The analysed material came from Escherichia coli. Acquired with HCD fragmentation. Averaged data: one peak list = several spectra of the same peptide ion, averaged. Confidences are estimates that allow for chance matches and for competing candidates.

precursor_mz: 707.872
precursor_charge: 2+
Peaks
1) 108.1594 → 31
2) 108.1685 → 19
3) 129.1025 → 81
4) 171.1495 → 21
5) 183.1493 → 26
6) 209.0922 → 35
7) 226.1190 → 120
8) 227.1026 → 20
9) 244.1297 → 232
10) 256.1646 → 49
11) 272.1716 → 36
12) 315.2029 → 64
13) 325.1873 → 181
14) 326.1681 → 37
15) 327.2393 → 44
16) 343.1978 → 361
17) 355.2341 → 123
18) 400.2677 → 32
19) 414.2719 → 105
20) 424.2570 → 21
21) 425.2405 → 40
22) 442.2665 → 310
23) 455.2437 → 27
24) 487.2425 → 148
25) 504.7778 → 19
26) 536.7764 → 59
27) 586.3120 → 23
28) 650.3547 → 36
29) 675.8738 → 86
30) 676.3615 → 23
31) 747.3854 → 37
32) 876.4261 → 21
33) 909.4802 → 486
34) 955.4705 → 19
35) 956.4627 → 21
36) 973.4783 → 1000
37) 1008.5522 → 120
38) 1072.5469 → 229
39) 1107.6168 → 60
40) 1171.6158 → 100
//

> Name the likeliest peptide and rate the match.
* DKVVPEAM(+15.99)EKPR (prob. 99%)

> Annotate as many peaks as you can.
226.1190 -> b2-H2O, 227.1026 -> b2-NH3, 244.1297 -> b2, 272.1716 -> y2, 315.2029 -> a3, 325.1873 -> b3-H2O, 326.1681 -> b3-NH3, 327.2393 -> internal KVV, 343.1978 -> b3, 400.2677 -> y3, 414.2719 -> a4, 424.2570 -> b4-H2O, 425.2405 -> b4-NH3, 442.2665 -> b4, 455.2437 -> y8-CH4SO 2+, 487.2425 -> y8 2+, 504.7778 -> y9-CH4SO 2+, 536.7764 -> y9 2+, 586.3120 -> y10 2+, 650.3547 -> y11 2+, 675.8738 -> precursor-CH4SO 2+, 747.3854 -> y6, 876.4261 -> y7, 909.4802 -> y8-CH4SO, 955.4705 -> y8-H2O, 956.4627 -> y8-H2O iso1, 973.4783 -> y8, 1008.5522 -> y9-CH4SO, 1072.5469 -> y9, 1107.6168 -> y10-CH4SO, 1171.6158 -> y10

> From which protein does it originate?
NAD-dependent protein deacylase (cobB, P75960), residues 31 to 42.

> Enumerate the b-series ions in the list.
b2, b3 and b4.

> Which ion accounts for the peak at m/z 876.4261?
Peak at m/z 876.4261, assigned y7: the last 7 residues (EAMEKPR), charge 1+.